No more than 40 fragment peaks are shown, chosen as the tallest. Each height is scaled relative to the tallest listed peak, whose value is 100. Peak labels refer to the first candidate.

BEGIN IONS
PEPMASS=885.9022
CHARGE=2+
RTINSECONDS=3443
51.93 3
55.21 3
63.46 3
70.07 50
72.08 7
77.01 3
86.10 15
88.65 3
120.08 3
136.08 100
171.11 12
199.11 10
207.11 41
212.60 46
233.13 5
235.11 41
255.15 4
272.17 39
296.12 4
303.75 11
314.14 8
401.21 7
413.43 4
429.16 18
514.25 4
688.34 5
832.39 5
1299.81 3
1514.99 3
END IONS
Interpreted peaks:
* 272.17 = y2 +PR
* 401.21 = y3 +E
* 688.34 = y5 +TW
* 832.39 = y7 +GS
* 235.11 = b2 +AY
* 255.15 = y2-NH3
* 207.11 = a2
* 171.11 = int(LG)
* 199.11 = int(PT)
* 296.12 = int(PTD-H2O)
* 314.14 = int(PTD)
* 429.16 = int(PTDD)
* 70.07 = imm. P
* 86.10 = imm. L/I
* 136.08 = imm. Y
Candidate: AYYPTDDLGSTWEPR [0.90]
Theoretical neutral mass: 1769.7897 Da
Matched intensity: 78%
Backbone bonds with an ion: 5 of 14
Protein: Elongation factor G (fusA, A0A3F3HA15)
Position in protein: 193-207
Species: Fructobacillus tropaeoli

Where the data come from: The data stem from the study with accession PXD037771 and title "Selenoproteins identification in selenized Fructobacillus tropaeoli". Species sampled: Fructobacillus tropaeoli. Experimental condition: strain: CRL 2034; material: cell-free extract; medium: MRSf; time: 24 h growth; extract: size-exclusion chromatography selenium peak fraction, trypsin digest. Digestion enzyme: trypsin. The instrument was Q Exactive HF, and the fragmentation method was HCD.